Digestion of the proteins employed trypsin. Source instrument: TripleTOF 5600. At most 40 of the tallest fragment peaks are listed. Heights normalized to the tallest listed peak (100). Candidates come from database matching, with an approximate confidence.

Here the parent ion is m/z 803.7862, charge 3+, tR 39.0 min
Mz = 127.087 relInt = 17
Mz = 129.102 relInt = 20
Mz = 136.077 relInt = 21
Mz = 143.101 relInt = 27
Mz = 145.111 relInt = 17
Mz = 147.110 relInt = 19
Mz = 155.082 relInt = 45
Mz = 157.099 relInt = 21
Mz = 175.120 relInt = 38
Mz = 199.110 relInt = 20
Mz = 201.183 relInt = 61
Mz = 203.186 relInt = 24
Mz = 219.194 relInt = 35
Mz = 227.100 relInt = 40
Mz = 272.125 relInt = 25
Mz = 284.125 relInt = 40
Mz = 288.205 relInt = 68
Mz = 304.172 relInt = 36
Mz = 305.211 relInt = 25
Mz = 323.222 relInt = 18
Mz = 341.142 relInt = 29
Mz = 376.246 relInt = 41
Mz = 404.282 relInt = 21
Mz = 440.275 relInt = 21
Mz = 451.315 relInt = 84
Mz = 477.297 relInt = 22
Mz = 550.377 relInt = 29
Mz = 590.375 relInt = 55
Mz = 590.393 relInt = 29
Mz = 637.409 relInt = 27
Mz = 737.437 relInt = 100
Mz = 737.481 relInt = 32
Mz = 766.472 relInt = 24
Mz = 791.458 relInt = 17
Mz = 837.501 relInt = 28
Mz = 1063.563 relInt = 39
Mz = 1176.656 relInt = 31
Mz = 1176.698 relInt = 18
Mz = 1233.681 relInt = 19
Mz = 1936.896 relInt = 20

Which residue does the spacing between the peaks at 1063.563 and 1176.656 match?
The spacing of 113.093 matches leucine or isoleucine (L/I), whose residue mass is 113.084.

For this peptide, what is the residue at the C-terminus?
The residue is lysine (K).

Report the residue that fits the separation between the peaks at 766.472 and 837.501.
Gap: 71.029 | Match: alanine (A) | Residue mass: 71.037

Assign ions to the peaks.
305.211 is tag ion; 376.246 is b1; 451.315 is y1; 477.297 is b2; 550.377 is y2; 590.375 is b3; 637.409 is y3; 737.437 is b4; 766.472 is y4; 837.501 is y5; 1063.563 is b8; 1176.656 is b9; 1176.698 is y8; 1233.681 is b10

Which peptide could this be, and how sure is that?
(+304.21)-ATLFPGDGIGPEIAESVK(+304.21)
Assignment confidence: 99%

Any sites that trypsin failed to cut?
None present.

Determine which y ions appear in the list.
y1, y2, y3, y4, y5 and y8.

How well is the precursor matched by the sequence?
Using the theoretical m/z of 803.7877, one obtains an error of -1.9 ppm.

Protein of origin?
Isopropylmalate dehydrogenase-like domain-containing protein (Ahy_A02g005503, A0A445E6U6), residues 40 to 57 (shared; other genes: 3).